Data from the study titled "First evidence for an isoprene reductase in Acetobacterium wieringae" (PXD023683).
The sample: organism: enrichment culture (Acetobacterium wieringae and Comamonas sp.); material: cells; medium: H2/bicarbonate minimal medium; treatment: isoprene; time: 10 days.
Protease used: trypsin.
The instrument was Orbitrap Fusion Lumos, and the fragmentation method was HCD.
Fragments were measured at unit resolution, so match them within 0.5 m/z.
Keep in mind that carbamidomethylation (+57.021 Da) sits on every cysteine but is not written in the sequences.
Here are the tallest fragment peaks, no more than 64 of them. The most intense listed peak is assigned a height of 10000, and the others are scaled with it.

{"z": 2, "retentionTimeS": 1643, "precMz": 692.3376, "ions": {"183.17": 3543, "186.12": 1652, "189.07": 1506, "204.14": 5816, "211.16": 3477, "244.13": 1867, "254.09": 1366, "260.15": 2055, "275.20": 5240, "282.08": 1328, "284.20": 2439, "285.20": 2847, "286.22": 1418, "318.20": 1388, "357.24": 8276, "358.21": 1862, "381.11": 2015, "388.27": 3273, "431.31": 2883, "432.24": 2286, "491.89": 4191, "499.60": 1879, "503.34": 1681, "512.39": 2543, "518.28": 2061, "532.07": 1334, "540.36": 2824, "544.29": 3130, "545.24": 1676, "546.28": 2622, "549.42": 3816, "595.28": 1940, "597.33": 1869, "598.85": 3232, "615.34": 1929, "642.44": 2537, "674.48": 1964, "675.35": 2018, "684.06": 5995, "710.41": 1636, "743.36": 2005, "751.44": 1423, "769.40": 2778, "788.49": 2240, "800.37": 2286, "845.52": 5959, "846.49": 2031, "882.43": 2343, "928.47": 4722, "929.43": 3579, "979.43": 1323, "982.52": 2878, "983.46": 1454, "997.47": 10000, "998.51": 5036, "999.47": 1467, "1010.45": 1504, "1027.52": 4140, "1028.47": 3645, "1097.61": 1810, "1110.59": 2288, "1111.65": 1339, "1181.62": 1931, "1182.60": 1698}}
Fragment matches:
260.15  y2
357.24  y3
769.40  y7
244.13  b2
381.11  b3
544.29  b4
615.34  b5
743.36  b6
800.37  b7
928.47  b8
1027.52  b9
597.33  b5-H2O
1010.45  b9-NH3
358.21  y3 M+1
929.43  b8 M+1
Interpretation: NEHYAQGQVPLQ, 0.99
Elemental formula: C60H90N18O20; Intensity explained: 25%; Bonds covered: 9 of 11; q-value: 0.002; Specificity: one end was not made by the enzyme